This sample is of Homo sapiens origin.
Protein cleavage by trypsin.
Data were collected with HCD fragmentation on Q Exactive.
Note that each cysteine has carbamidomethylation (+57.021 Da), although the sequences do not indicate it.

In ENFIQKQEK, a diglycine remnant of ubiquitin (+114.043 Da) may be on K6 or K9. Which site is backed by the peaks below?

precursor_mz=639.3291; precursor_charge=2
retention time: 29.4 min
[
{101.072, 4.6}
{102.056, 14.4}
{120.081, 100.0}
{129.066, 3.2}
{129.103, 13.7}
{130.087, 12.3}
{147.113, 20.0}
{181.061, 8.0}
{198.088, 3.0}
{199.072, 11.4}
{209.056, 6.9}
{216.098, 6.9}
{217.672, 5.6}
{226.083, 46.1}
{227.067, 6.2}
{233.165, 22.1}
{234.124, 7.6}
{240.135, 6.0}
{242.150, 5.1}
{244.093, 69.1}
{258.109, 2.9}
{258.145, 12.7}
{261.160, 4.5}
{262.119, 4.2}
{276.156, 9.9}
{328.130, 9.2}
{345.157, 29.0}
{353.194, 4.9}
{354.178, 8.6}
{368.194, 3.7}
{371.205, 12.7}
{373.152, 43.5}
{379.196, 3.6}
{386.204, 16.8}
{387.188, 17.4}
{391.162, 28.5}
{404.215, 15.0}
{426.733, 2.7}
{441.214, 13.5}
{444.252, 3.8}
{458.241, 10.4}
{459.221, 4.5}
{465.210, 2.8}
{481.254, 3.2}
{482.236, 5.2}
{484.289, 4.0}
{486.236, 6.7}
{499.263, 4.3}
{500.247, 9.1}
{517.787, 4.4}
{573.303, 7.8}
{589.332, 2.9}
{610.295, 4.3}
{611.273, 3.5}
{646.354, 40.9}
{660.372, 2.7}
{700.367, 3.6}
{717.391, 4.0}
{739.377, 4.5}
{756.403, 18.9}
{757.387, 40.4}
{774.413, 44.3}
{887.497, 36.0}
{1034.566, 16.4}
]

K6 accounts for y1 at 147.113, y2 at 276.156 and y3 at 404.215, which K9 cannot do. The modification is located at K6, i.e. ENFIQK[GG]QEK.

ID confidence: secure
Marked peaks: 101.072 = imm Q | 102.056 = a1 | 120.081 = imm F | 129.103 = y1-H2O | 130.087 = y1-NH3 | 147.113 = y1 | 216.098 = a2 | 226.083 = b2-H2O | 227.067 = b2-NH3 | 233.165 = internal FI-CO | 234.124 = internal NF-CO | 242.150 = internal IQ | 244.093 = b2 | 258.109 = internal QE | 258.145 = y2-H2O | 261.160 = internal FI | 262.119 = internal NF | 276.156 = y2 | 371.205 = internal QK[GG] | 373.152 = b3-H2O | 379.196 = y5-NH3^2 | 386.204 = y3-H2O | 387.188 = y3-NH3 | 391.162 = b3 | 404.215 = y3 | 444.252 = y6^2 | 482.236 = internal K[GG]QE-H2O | 484.289 = internal IQK[GG] | 486.236 = b4-H2O | 499.263 = internal QK[GG]Q | 500.247 = internal K[GG]QE | 517.787 = y7^2 | 646.354 = y4 | 756.403 = y5-H2O | 757.387 = y5-NH3 | 774.413 = y5 | 887.497 = y6 | 1034.566 = y7